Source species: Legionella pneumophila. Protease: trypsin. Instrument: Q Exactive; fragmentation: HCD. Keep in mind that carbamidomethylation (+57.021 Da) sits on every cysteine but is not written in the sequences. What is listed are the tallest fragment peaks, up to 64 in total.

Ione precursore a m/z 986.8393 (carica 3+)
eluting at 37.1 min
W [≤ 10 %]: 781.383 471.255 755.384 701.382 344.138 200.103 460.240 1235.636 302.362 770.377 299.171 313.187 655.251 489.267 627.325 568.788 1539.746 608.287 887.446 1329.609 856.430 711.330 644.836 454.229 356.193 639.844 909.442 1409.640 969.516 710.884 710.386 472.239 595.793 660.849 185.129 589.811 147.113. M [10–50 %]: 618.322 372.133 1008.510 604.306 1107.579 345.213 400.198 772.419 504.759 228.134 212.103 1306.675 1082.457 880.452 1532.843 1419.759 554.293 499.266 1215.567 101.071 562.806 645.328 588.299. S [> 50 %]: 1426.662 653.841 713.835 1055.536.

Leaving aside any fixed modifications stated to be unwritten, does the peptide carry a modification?
Modifications to report: none.

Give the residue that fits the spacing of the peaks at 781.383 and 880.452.
Gap of 99.069 observed, consistent with residue mass 99.068 for valine (V).

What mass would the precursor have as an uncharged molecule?
2957.496 Da [(m/z − 1.00728) × 3].

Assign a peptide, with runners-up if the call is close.
VDLTTHNVQVQALLPNCPADAIQDPTK (99%)

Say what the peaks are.
y13: 1426.66
b12^2: 653.84
y13^2: 713.84
y10: 1055.54
b11^2: 618.32
int PNC: 372.13
b9: 1008.51
b10: 1107.58
y3: 345.21
y7: 772.42
b9^2: 504.76
int VQ: 228.13
int PN: 212.10
b12: 1306.68
b8: 880.45
b14: 1532.84
b13: 1419.76
b10^2: 554.29
y11: 1215.57
imm Q: 101.07
b12-NH3^2: 645.33
y5: 588.30
b7: 781.38
y6: 701.38
int QA: 200.10
y4: 460.24
b11: 1235.64
y14^2: 770.38
int VQA: 299.17
int QAL: 313.19
int PNCPAD: 655.25
y14: 1539.75
y11^2: 608.29
y8: 887.45
y12: 1329.61
b12-H2O^2: 644.84
int IQDP: 454.23
int QVQ: 356.19
y13-NH3: 1409.64
b13^2 isotope: 710.88
b13^2: 710.39
int AL: 185.13
y1: 147.11